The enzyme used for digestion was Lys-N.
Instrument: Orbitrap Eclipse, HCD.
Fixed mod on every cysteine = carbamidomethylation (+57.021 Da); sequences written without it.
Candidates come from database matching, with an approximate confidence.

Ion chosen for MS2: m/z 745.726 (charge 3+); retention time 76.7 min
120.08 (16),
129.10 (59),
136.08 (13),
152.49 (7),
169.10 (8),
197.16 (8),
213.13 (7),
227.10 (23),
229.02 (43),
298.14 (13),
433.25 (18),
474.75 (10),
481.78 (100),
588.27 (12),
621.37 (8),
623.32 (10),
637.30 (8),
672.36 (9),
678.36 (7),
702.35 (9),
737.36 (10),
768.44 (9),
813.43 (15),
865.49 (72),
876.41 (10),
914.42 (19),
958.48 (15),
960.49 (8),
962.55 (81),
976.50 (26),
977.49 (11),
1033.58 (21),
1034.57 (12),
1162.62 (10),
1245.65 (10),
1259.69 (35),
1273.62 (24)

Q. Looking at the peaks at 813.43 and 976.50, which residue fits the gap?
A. With a residue mass of 163.06, tyrosine (Y) matches the gap of 163.07.

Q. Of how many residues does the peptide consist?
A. 19 residues long.

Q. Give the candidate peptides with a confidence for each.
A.
* KIECGPKYPEAPPFVRFVT: 0.99

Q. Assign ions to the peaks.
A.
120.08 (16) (immonium F),
129.10 (59) (n/a),
136.08 (13) (immonium Y),
152.49 (7) (n/a),
169.10 (8) (internal-AP),
197.16 (8) (n/a),
213.13 (7) (n/a),
227.10 (23) (internal-PE),
229.02 (43) (n/a),
298.14 (13) (internal-PEA),
433.25 (18) (y7(2+)),
474.75 (10) (n/a),
481.78 (100) (y8(2+)),
588.27 (12) (b5),
621.37 (8) (y5),
623.32 (10) (n/a),
637.30 (8) (b11(2+)),
672.36 (9) (n/a),
678.36 (7) (n/a),
702.35 (9) (n/a),
737.36 (10) (n/a),
768.44 (9) (y6),
813.43 (15) (b7),
865.49 (72) (y7),
876.41 (10) (n/a),
914.42 (19) (n/a),
958.48 (15) (b8-H2O),
960.49 (8) (n/a),
962.55 (81) (y8),
976.50 (26) (b8),
977.49 (11) (n/a),
1033.58 (21) (y9),
1034.57 (12) (n/a),
1162.62 (10) (y10),
1245.65 (10) (n/a),
1259.69 (35) (y11),
1273.62 (24) (b11)

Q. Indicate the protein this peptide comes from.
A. Ubiquitin-conjugating enzyme E2 variant 1 (UBE2V1, Q13404), residues 68 to 86.

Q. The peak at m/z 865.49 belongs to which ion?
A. The peak at m/z 865.49 is assigned to y7, which represents the last 7 residues (PFVRFVT), charge 1+.

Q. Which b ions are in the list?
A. b5, b7, b8 and b11.